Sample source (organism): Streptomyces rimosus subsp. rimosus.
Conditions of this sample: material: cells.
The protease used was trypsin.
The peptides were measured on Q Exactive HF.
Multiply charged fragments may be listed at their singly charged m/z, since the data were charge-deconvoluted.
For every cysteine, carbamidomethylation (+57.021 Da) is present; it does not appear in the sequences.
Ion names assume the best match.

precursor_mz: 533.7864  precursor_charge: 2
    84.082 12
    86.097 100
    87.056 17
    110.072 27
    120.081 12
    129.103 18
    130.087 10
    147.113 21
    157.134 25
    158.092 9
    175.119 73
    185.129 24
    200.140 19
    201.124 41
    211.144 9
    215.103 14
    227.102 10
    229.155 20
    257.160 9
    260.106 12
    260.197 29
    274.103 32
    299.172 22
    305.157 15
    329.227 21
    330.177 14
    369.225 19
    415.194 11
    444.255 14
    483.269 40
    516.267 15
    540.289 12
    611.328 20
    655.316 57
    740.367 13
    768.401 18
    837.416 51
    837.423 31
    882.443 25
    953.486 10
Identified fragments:
86.097: imm(L/I)
175.119: y1
655.316: y6
483.269: y4
157.134: a2
882.443: y8
185.129: b2
299.172: b3
369.225: y3
768.401: y7
87.056: imm(N)
953.486: y9
158.092: y1-NH3
Peptide call: LANLGDNPPR (firm, 99%)
Molecular formula: C45H75N15O15
Calculated monoisotopic mass: 1065.5567 Da
Share of listed intensity explained: 46%
Cleavages seen: 7 of 9
Protein: catalase (katA1, A0ABY3YXX9)
Organism: Streptomyces rimosus